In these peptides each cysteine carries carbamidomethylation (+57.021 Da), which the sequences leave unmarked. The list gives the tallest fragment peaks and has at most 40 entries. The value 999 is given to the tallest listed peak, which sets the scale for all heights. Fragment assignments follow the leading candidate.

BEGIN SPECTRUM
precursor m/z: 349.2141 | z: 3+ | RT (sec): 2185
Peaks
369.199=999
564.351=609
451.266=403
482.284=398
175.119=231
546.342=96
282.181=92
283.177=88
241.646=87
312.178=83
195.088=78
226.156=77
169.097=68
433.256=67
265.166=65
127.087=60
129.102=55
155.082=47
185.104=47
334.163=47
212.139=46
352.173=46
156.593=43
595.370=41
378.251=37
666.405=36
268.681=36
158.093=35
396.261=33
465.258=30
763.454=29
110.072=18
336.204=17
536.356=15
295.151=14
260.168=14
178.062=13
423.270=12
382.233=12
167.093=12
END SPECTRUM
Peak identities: {"y3": 369.199, "b6": 564.351, "b5": 451.266, "y4": 482.284, "y1": 175.119, "b6-H2O": 546.342, "int. PAL": 282.181, "b3": 283.177, "y4 2+": 241.646, "y2": 312.178, "int. GH": 195.088, "int. PK": 226.156, "int. PA": 169.097, "b5-H2O": 433.256, "b3-H2O": 265.166, "a2": 127.087, "b2": 155.082, "y3 2+": 185.104, "y3-NH3": 352.173, "y2 2+": 156.593, "y5": 595.370, "y6": 666.405, "y1-NH3": 158.093, "y4-NH3": 465.258, "y7": 763.454, "immonium H": 110.072, "a6": 536.356, "y2-NH3": 295.151, "a5": 423.270, "y7 2+": 382.233, "int. GH-CO": 167.093}
Assignment: GPKPALIGHR (0.99)
Modifications: none
Calculated mass: 1044.6192 Da
Bond coverage: 8 of 9
From protein: Glycerophosphodiester phosphodiesterase domain-containing protein 5 (GDPD5, Q8WTR4)
Residues: 225-234
Species: Homo sapiens
Precursor neutral mass: 1044.620 Da

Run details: Organism of origin: Homo sapiens. Ions fragmented via HCD.